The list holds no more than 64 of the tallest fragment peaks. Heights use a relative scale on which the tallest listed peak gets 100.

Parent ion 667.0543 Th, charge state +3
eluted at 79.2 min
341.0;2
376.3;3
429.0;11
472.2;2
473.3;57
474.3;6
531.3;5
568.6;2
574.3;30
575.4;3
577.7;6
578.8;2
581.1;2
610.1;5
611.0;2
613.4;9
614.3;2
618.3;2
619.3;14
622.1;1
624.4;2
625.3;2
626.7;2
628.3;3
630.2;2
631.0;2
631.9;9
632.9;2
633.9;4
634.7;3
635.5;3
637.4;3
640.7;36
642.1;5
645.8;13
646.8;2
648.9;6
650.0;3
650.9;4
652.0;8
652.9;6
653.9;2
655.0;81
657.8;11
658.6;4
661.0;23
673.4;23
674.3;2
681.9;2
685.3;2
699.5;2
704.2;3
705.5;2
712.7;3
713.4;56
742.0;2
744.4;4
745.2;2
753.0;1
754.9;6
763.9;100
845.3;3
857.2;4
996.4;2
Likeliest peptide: (tmt)-ATEPGTGPLTTAVTPK(tmt)
Estimated probability: 0.99
Molecular formula: C83[13C]8H153N19[15N]2O28; Theoretical neutral mass: 1998.1403 Da; Mass error: +0.4 ppm; Bonds covered: 9 of 15; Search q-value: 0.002; Protein's organism: Mus musculus; Order not fixed by the main ion series: A1-E3, T6-T10
Fragment annotation: 763.9: b(14) 2+, 655.0: b(12)-H2O 2+, 473.3: y(2), 713.4: b(13) 2+, 574.3: y(3), 661.0: p-H2O 3+, 673.4: y(4), 619.3: b(11)-H2O 2+, 657.8: y(11) 2+, 754.9: b(14)-H2O 2+, 577.7: b(10) 2+, 474.3: y(2) iso1, 531.3: b(3), 744.4: y(5), 628.3: b(4), 376.3: y(1), 575.4: y(3) iso1, 674.3: y(4) iso1, 685.3: b(5), 745.2: y(5) iso1

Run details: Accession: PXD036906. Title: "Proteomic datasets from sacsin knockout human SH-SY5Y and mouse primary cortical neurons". The analysed material came from Mus musculus. Digested with trypsin. The experiment used CID for fragmentation. Fragments were measured at unit resolution, so match them within 0.5 m/z.